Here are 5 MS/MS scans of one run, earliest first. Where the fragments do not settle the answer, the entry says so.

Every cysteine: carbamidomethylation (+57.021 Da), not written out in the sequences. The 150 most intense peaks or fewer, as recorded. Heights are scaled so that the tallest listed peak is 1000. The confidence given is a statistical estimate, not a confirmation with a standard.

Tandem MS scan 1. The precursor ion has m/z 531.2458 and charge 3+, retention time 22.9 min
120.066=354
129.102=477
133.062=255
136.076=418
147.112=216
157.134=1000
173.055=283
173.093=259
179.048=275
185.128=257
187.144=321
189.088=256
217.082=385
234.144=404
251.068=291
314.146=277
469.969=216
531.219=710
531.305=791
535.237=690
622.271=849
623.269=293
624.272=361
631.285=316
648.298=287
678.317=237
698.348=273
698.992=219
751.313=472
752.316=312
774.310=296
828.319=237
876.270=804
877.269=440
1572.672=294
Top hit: LANQAAEAAESGDESK isolated at M+1
Reliability: good, 90%
Other contenders: none close
Chemical formula: C63H103N19O29
Calculated mass: 1589.7169 Da
Intensity explained: 42%
Bond coverage: 7 of 15
Taxon: Aspergillus oryzae
Peak annotations: a2 = 157.134, y6 = 622.271, y5 = 535.237, y1-H2O = 129.102, y7 = 751.313, y2 = 234.144, y7 isotope = 752.316, y6 isotope = 623.269, int(ANQ) = 314.146, b7 = 698.348, y3-H2O^2+ = 173.093, b2 = 185.128, y1 = 147.112

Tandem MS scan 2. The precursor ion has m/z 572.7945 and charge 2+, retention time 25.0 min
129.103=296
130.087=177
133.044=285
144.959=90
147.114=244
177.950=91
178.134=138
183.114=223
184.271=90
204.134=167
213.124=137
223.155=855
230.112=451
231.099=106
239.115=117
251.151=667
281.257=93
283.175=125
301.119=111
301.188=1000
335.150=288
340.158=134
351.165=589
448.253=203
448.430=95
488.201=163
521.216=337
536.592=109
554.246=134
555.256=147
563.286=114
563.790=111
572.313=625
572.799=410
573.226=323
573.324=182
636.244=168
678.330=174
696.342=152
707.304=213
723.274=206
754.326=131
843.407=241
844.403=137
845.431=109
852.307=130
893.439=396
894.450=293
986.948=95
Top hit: HLSQTEFPGK isolated at M+1
Reliability: firm, 99%
Other contenders: none close
Chemical formula: C51H78N14O16
Calculated mass: 1142.5720 Da
Intensity explained: 51%
Bond coverage: 5 of 9
Taxon: Aspergillus oryzae
Peak annotations: y3 = 301.188, a2 = 223.155, b2 = 251.151, int(QT) = 230.112, y8 = 893.439, y1-H2O = 129.103, y8 isotope = 894.450, y1 = 147.114, b7 = 843.407, y4 = 448.253, y1-NH3 = 130.087, b6-H2O = 678.330, y2 = 204.134, b6 = 696.342, b7 isotope = 844.403, b6-NH3^2+ = 340.158, y3-H2O = 283.175, precursor-H2O^2+ = 563.286, precursor-H2O^2+ isotope = 563.790, int(TE) = 231.099

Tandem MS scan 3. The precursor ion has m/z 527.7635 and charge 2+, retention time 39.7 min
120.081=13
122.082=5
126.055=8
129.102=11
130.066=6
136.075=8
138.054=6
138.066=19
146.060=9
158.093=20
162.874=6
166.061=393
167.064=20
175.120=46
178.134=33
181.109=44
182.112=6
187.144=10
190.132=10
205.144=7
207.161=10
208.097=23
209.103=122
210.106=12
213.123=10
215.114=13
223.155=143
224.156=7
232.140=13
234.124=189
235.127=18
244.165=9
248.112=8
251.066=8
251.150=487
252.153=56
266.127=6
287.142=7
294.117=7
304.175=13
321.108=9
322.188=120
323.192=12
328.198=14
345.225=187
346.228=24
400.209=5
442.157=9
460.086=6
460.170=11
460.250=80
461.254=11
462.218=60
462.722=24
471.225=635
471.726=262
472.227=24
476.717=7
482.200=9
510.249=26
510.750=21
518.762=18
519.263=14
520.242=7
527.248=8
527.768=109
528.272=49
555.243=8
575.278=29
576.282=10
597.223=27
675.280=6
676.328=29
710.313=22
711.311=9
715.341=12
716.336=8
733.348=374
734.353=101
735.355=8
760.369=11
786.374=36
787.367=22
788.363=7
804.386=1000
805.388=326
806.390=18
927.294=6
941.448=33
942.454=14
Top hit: IHAGTDDLGR
Reliability: firm, 99%
Other contenders: none close
Chemical formula: C43H71N15O16
Calculated mass: 1053.5203 Da
Intensity explained: 82%
Bond coverage: 9 of 9
Taxon: Aspergillus oryzae
Peak annotations: y8 = 804.386, y9^2+ = 471.225, b2 = 251.150, y7 = 733.348, y8 isotope = 805.388, y9^2+ isotope = 471.726, y3 = 345.225, a2 = 223.155, int(HA) = 209.103, b3 = 322.188, precursor^2+ = 527.768, y7 isotope = 734.353, y4 = 460.250, y9-H2O^2+ = 462.218, b2 isotope = 252.153, precursor^2+ isotope = 528.272, y1 = 175.120, int(HA-CO) = 181.109, y8-H2O = 786.374, y9 = 941.448, y6 = 676.328, y5 = 575.278, y9^2+ 2nd isotope = 472.227, y9-H2O^2+ isotope = 462.722, y3 isotope = 346.228, b7 = 710.313, y8-NH3 = 787.367, y1-NH3 = 158.093, y8 2nd isotope = 806.390, precursor-H2O^2+ = 518.762, y3-NH3 = 328.198, precursor-H2O^2+ isotope = 519.263, y9 isotope = 942.454, y2 = 232.140, y2-NH3 = 215.114, b3-H2O = 304.175, int(HA) isotope = 210.106, y7-H2O = 715.341, b3 isotope = 323.192, y4 isotope = 461.254, y5 isotope = 576.282, b7 isotope = 711.311, y7 2nd isotope = 735.355, y8-NH3 isotope = 788.363, a2 isotope = 224.156, int(HAG) = 266.127, int(HA-CO) isotope = 182.112

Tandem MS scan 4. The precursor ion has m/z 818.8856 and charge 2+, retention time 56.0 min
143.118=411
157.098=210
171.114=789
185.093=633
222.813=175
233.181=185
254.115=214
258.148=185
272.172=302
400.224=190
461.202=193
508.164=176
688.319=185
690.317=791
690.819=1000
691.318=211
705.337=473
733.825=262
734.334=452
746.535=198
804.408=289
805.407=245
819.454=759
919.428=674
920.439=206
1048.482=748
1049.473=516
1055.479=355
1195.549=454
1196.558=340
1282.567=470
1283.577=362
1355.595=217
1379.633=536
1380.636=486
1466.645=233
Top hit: AVSPSFEDVW[Dioxidation]SQPR
Reliability: good, 85%
Other contenders: none close
Chemical formula: C72H105N19O25
Calculated mass: 1635.7529 Da
Intensity explained: 77%
Bond coverage: 10 of 13
Taxon: Aspergillus oryzae
Peak annotations: y11^2+ isotope = 690.819, y11^2+ = 690.317, b2 = 171.114, y8 = 1048.482, y7 = 919.428, int(SP) = 185.093, y11 = 1379.633, y11 isotope = 1380.636, y5 = 705.337, y10 = 1282.567, y9 = 1195.549, a2 = 143.118, y10 isotope = 1283.577, y9 isotope = 1196.558, y2 = 272.172, y6 = 804.408, y12^2+ = 733.825, y6 isotope = 805.407, y12 = 1466.645, y11^2+ 2nd isotope = 691.318, int(SP-CO) = 157.098, y7 isotope = 920.439, int(PSFE) = 461.202, y3 = 400.224, b3 = 258.148, y5-NH3 = 688.319

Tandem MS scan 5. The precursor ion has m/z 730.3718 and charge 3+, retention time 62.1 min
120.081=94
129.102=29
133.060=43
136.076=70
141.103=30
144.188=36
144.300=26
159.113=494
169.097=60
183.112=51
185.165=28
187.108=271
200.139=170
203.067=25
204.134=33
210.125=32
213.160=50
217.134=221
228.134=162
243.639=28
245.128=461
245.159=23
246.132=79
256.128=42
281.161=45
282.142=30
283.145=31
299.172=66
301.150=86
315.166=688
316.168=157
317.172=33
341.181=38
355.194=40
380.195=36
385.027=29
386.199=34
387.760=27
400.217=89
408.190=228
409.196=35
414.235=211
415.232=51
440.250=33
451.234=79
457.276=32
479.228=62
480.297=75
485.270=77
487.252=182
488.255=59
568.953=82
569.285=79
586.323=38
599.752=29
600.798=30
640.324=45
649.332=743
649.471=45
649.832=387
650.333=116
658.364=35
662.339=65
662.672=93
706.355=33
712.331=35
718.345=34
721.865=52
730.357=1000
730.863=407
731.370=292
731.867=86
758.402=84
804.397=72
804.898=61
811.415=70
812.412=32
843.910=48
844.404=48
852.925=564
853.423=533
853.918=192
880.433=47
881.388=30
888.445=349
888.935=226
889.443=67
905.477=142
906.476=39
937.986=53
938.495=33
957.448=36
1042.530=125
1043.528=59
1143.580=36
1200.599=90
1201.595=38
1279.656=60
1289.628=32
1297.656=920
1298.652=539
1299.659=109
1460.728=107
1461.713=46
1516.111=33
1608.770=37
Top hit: SVQVAPFYPGTHFTAVSVN[Ammonia-loss]GK
Reliability: fair, 75%
Other contenders: none close
Peak annotations: y13 = 1297.656, y13^2+ = 649.332, b3 = 315.166, y16^2+ = 852.925, y13 isotope = 1298.652, y16^2+ isotope = 853.423, a2 = 159.113, int(PF) = 245.128, y13^2+ isotope = 649.832, y17^2+ = 888.445, b2 = 187.108, int(PFY) = 408.190, int(PF-CO) = 217.134, b4 = 414.235, y16^2+ 2nd isotope = 853.918, y5 = 487.252, int(VQ-CO) = 200.139, int(VQ) = 228.134, int(APF) = 316.168, y9 = 905.477, y10 = 1042.530, y13^2+ 2nd isotope = 650.333, y13 2nd isotope = 1299.659, y14 = 1460.728, imm F = 120.081, y12 = 1200.599, y4 = 400.217, y3 = 301.150, y8 = 758.402, int(PF) isotope = 246.132, b5 = 485.270, y15^2+ = 804.397, imm Y = 136.076, int(QVA) = 299.172, int(APFY) = 479.228, y15^2+ isotope = 804.898, y13-H2O = 1279.656, b2-H2O = 169.097, y5 isotope = 488.255, y10 isotope = 1043.528, y18^2+ = 937.986, y14-H2O^2+ = 721.865, int(VAPF) = 415.232, y16-H2O^2+ isotope = 844.404, y16-H2O^2+ = 843.910, y7-NH3 = 640.324, int(PGT) = 256.128, y9 isotope = 906.476, y6 = 586.323, y12 isotope = 1201.595, y11 = 1143.580, int(PFY) isotope = 409.196, y18^2+ isotope = 938.495, y2 = 204.134, int(APF) isotope = 317.172, a5 = 457.276, y12^2+ = 600.798, y1-H2O = 129.102

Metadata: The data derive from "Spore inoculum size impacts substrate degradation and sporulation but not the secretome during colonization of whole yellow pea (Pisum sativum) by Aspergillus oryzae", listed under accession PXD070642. Organisms in this study: Lathyrus oleraceus and Aspergillus oryzae RIB40. Aqueous extracts of colonized peas; SDC lysis, TCEP/CAA reduction-alkylation, Lys-C/trypsin digestion, C18 cleanup; nanoLC C18 85 min gradient, Orbitrap Exploris 480 DDA HCD, technical triplicates. Conditions of this sample: material: aqueous extract of colonized pea; time: 7 days; medium: whole yellow pea (solid-state fermentation). Proteolysis: trypsin. The measurements were made on Orbitrap Exploris 480.